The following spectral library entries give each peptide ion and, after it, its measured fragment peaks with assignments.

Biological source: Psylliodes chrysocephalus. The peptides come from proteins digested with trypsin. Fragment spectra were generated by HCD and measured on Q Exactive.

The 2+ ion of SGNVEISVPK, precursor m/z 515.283
72.081 19 immonium V
84.081 11 immonium K-NH3
86.097 74 immonium L/I
87.056 33 immonium N
110.072 73
115.087 7
117.066 8 a2
120.081 7
129.102 32 y1-H2O
130.087 6 y1-NH3
136.076 6
141.102 7
143.118 7
145.061 20 b2
147.113 19 y1
157.097 21
171.113 12
172.071 6
173.092 8
175.119 15
179.048 9
183.149 11
186.124 15
197.129 6
198.123 7
201.123 6
205.101 27
214.119 7
215.139 16
226.119 25
226.155 15 y2-H2O
233.095 19
239.114 16
243.133 12
244.166 100 y2
249.099 8
259.104 43 b3
266.081 9
267.109 30
270.182 6
274.187 19
313.150 9
316.679 8
330.176 12 a4
358.172 7 b4
369.224 13
411.225 6
430.268 13 y4
459.231 8
470.190 7 b5-NH3
482.306 6
534.270 10
543.350 19 y5
649.295 7
672.393 35 y6
686.331 12
730.411 6
759.367 10
762.381 22
771.461 10 y7
788.338 7
799.413 9
891.427 17
917.390 8
Confidence: confident

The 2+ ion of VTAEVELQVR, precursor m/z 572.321
84.081 3
86.097 31 immonium L/I
102.055 3 immonium E
104.053 3
110.072 2
120.081 13
128.107 7
129.102 8
130.086 3
136.076 94
145.097 4
147.113 9
159.091 3
159.113 3
173.092 9
173.128 22 a2
175.119 14 y1
183.076 3
183.113 14 b2-H2O
200.103 8
201.088 7
201.123 19 b2
215.139 5
219.149 9
229.116 2
243.134 5
247.145 3
249.160 100
254.150 12 b3-H2O
259.093 3
274.186 3 y2
277.155 15
300.156 3 internal AEV
302.134 6 internal TAE
310.176 5
367.197 17
370.124 3
373.209 3 a4
388.135 4
401.202 7 b4
402.248 4 y3
480.281 11
515.331 10 y4
519.242 2
528.253 2
549.770 3
588.297 8
609.325 6
619.332 2
644.373 20 y5
671.369 4
738.367 11
743.441 20 y6
758.410 4
782.385 11
849.399 9
867.410 56
872.484 15 y7
895.426 3
896.431 9
943.521 28 y8
945.451 4
980.490 9
1044.569 6 y9
Confidence: confident

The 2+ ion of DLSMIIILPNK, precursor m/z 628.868
104.053 8 immonium M
110.071 5
120.081 29
129.102 12 y1-H2O
130.086 5 y1-NH3
136.076 15
143.081 4
147.113 10 y1
157.133 9
159.092 4
175.119 17
185.129 7
187.108 4
191.085 6 internal SM-CO
199.180 8 internal II-CO
201.123 84 a2
212.103 9 internal PN
217.136 6 internal MI-CO
219.080 11 internal SM
226.118 4
227.175 10 internal II
229.118 38 b2
245.130 4 internal MI
260.195 7
261.156 10 y2
265.117 4
270.145 7
298.139 35 b3-H2O
298.176 7
300.154 7
305.109 6
316.150 35 b3
331.166 10
332.163 12 internal LSM
340.195 4 y3-H2O
340.259 8 internal III
341.178 6 y3-NH3
358.208 100 y3
369.210 10
397.244 5
406.722 4
429.179 23 b4-H2O
444.248 5
445.248 10 internal LSMI
447.188 11 b4
471.294 36 y4
482.295 4
512.293 4
542.267 5 b5-H2O
558.331 8
560.274 11 b5
584.376 27 y5
604.306 5
610.383 8
611.355 8
640.355 8
673.357 5 b6
697.461 36 y6
711.390 11
790.385 5
810.545 22 y7
812.435 20
941.592 7 y8
1028.618 15 y9
Confidence: confident

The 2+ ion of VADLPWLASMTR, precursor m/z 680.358
108.276 3
110.072 6
120.081 17
129.102 6
136.076 5
143.118 27 a2
159.092 5 immonium W
171.113 32 b2
175.119 15 y1
183.149 15
185.164 4
187.144 8
197.128 5
199.107 3
199.180 5
201.123 10
202.082 7
203.118 4
211.144 17
215.139 33
229.119 4
239.175 7
249.123 9
256.143 4
272.160 5 internal LAS
277.118 10
284.143 6
284.196 28
286.140 69 b3
301.154 3
312.192 4
324.228 5
367.232 4
371.229 10 a4
375.199 7
385.245 27
397.223 3 internal LPW
399.225 3 b4
406.160 4
481.250 15 y8^2
487.769 22
494.241 5 y4
504.239 6
538.291 10
565.277 14 y5
621.337 4
651.310 22
678.360 12 y6
764.394 29
841.372 5
845.340 7
864.441 9 y7
877.477 9
915.473 3
954.455 5
958.402 5
961.493 63 y8
974.531 100
1031.545 5
1074.570 3 y9
1075.578 27
1083.507 6
1188.657 4
1189.618 8
Confidence: confident

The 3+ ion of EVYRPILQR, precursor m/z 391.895
84.045 12 immonium E-H2O
84.081 8
86.097 62 immonium L/I
101.071 32 immonium Q
102.055 5 a1
110.071 7
112.087 7 immonium R-NH3
120.081 17
129.102 15
130.086 11
136.076 65 immonium Y
143.118 7
147.113 25
149.023 26
153.102 5
158.093 4 y1-NH3
165.069 6
167.033 6
171.113 5
175.119 32 y1
183.113 59
183.149 18
185.103 6
201.123 22 a2
211.108 8 b2-H2O
217.135 6
223.108 8
245.130 5
246.183 7
249.159 6
251.660 7
265.639 9 b4-H2O^2
272.172 18
286.149 7 y2-NH3
303.145 11
303.178 21 y2
313.702 8 y5^2
320.171 11 internal YR
326.711 13
327.212 72
332.710 7
333.212 43
339.249 10
359.219 15
368.732 5
385.254 6
416.262 41 y3
473.285 100 y7^2
485.249 9
502.317 8
506.337 5
522.820 8 y8^2
529.345 9 y4
530.271 35 b4-H2O
555.364 13
556.364 33
613.308 8
617.371 4
626.398 25 y5
652.414 5
653.417 29
670.330 37
740.413 6 b6-H2O
775.407 5
Confidence: confident

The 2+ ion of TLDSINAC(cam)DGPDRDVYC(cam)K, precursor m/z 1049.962
147.113 8 y1
187.144 32 a2
215.139 22 b2
284.160 6
289.131 8 y2-H2O
298.139 6 internal LDS-H2O
307.143 64 y2
316.151 5 internal LDS
324.102 9 internal YC(cam)
330.165 19 b3
333.213 8
399.188 29 b4-H2O
417.197 28 b4
446.295 6
461.146 7 internal NAC(cam)D
470.206 41 y3
484.276 8
494.263 8
502.290 11
512.272 15 b5-H2O
530.281 10 b5
533.329 14
569.272 27 y4
587.268 8
682.342 12
688.433 6
690.366 6
698.338 5 b7-NH3
700.350 14
715.365 13 b7
718.365 11
749.393 7
781.403 6
785.323 17 y13^2
799.417 8
817.425 10
840.401 22 y6
841.861 8 y14^2
866.979 6
885.382 61 y15^2
942.896 31 y16^2
990.424 18 b9
1004.460 8
1027.943 8
1032.554 14
1040.552 7
1040.938 17
1041.448 31 prec-NH3^2
1052.478 7 y8
1091.492 6 y9-H2O
1109.502 100 y9
1224.534 15 y10
1349.725 9
1373.660 9
1384.565 23 y11
1455.596 22 y12
1530.651 21 b14
1552.621 9 y13-NH3
1569.639 47 y13
1629.720 20 b15
1764.764 7
1792.785 22 b16
1793.765 15
1884.776 7 y16
Confidence: confident